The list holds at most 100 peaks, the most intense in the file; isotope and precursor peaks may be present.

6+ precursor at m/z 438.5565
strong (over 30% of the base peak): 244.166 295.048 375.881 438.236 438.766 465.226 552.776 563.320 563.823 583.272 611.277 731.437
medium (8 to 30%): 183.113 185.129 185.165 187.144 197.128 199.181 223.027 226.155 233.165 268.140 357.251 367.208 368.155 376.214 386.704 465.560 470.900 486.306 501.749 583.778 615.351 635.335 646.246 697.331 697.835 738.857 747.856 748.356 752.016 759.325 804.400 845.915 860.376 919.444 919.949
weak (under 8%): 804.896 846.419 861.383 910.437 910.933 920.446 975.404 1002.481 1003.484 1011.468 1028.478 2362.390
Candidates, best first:
  QRVEDFNRHLDTLTEHYDIPK [0.90]
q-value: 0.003; Protein match: Protein FAM32A (Fam32a, Q9CR80); Protein positions: 87-107; Residues the ladder does not order: Q1-V3, E4-D11, T12-L13, T14-E15, Y17-D18, P20-K21
Peak identities: y2 (244.166) | b5-NH3 (611.277) | b9-NH3 2+ (583.272) | b2-NH3 (268.140) | b11-NH3 2+ (697.331) | y2-H2O (226.155) | b11 3+ (470.900) | b11-NH3 2+ 13C (697.835) | y5 (635.335) | b9-NH3 2+ 13C (583.778) | y8 2+ (501.749) | y6 2+ (386.704) | y18 3+ (748.356) | b3-NH3 (367.208) | y3 (357.251) | b12-NH3 2+ (747.856) | b15-NH3 2+ (919.444) | b15-NH3 2+ 13C (919.949) | int TEH (368.155) | b13-NH3 2+ (804.400) | b15-NH3 2+ 13C2 (920.446) | b13-NH3 2+ 13C (804.896) | y8 (1002.481) | b8-NH3 (1028.478) | y8 13C (1003.484)

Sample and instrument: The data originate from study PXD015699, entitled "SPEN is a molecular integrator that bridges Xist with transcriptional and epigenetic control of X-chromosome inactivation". The sample material stems from Mus musculus. Conditions of this sample: material: nuclear extract; extract: GFP-trap immunoprecipitate. The protease here was trypsin. Measured on Q Exactive HF-X (HCD).